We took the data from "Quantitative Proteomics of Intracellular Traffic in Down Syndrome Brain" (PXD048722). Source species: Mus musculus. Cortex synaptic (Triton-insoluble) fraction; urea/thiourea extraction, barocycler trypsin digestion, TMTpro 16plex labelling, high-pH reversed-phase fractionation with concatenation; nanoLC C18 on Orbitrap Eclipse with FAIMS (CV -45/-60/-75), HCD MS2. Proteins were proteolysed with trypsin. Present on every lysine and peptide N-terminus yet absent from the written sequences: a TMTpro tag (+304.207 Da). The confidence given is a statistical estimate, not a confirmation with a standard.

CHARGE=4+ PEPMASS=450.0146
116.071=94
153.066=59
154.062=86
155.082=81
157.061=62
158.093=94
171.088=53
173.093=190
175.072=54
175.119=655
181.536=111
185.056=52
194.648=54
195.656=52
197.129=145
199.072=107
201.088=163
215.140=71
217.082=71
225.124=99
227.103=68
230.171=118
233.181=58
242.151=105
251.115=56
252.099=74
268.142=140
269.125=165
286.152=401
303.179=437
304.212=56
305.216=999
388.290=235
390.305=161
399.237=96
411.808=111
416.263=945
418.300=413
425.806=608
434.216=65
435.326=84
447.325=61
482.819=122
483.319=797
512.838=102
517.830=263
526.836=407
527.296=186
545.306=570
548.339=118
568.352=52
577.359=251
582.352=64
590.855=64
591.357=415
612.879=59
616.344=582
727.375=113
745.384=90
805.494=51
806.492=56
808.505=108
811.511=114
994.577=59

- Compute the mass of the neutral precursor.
  1796.029 Da = 4 × (m/z − 1.00728).

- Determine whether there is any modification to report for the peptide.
  The answer is no.

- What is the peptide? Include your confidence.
  1) LKDSEAELQR (99%)

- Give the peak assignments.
  158.093 -> y1-NH3, 173.093 -> internal EA-CO, 175.119 -> y1, 199.072 -> internal SE-H2O, 201.088 -> internal EA, 217.082 -> internal SE, 242.151 -> internal LQ, 286.152 -> y2-NH3, 303.179 -> y2, 305.216 -> whole tag, 390.305 -> a1, 399.237 -> y3-NH3, 416.263 -> y3, 418.300 -> b1, 425.806 -> b2^2, 483.319 -> b3^2, 517.830 -> b4-H2O^2, 526.836 -> b4^2, 527.296 -> y4-H2O, 545.306 -> y4, 548.339 -> internal KD, 582.352 -> b5-H2O^2, 591.357 -> b5^2, 616.344 -> y5, 727.375 -> y6-H2O, 745.384 -> y6